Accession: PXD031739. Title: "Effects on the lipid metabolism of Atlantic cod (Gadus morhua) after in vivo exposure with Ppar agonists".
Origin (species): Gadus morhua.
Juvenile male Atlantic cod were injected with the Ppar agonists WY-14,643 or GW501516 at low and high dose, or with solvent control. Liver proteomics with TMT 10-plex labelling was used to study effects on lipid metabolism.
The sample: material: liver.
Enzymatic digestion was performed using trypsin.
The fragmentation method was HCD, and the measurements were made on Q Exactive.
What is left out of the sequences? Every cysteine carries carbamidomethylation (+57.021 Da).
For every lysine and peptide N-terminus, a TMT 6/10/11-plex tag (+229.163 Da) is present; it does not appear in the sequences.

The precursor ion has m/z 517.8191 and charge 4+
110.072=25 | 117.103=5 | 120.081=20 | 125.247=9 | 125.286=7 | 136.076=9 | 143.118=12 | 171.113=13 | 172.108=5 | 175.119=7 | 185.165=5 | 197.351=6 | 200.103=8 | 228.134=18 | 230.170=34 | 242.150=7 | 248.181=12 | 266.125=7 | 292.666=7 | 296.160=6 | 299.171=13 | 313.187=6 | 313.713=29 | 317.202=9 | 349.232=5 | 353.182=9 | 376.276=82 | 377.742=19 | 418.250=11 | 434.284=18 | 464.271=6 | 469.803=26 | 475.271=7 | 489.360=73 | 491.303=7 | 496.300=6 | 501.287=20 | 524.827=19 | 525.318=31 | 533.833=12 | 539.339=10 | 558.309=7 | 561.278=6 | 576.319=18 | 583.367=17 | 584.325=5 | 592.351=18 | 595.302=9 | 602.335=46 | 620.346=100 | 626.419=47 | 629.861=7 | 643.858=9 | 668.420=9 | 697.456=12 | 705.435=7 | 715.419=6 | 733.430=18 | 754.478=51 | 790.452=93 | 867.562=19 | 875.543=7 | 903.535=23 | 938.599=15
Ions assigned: y(1) +K = 376.28 | y(2) +L = 489.36 | y(3) +H = 626.42 | y(3)++ = 313.71 | y(4) +A = 697.46 | y(4)++ = 349.23 | y(5) +G = 754.48 | y(5)++ = 377.74 | y(6) +L = 867.56 | y(6)++ = 434.28 | y(7) +A = 938.60 | y(7)++ = 469.80 | y(8)++ +Q = 533.83 | y(9)++ +V = 583.37 | y(11)++ +GL = 668.42 | b(1) +S = 317.20 | b(2) +T = 418.25 | b(4) +TT = 620.35 | b(5) +I = 733.43 | b(6) +G = 790.45 | b(7) +L = 903.54 | y(8)-NH3++ = 525.32 | b(3)-H2O = 501.29 | b(4)-H2O = 602.34 | b(5)-H2O = 715.42 | a(3) = 491.30 | a(4) = 592.35 | a(5) = 705.44 | a(7) = 875.54 | internal IG-CO = 143.12 | internal IG = 171.11 | internal QA-CO = 172.11 | internal QA = 200.10 | internal VQ = 228.13 | internal ALG = 242.15 | internal GAH = 266.13 | internal VQA = 299.17 | internal QAL = 313.19 | imm(H) = 110.07 | whole tag = 230.17
Proposed peptide: STTTIGLVQALGAHLK - confident, 99%
Mods: only the fixed ones; Molecular formula: C87[13C]8H164N22[15N]2O26; Calculated monoisotopic mass: 2067.2458 Da; Mass error: +0.7 ppm; Matched intensity: 82%; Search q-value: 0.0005; Protein match: C-1-tetrahydrofolate synthase, cytoplasmic (mthfd1b, A0A8C5A140); Organism: Gadus morhua; Stretches of unproven order: none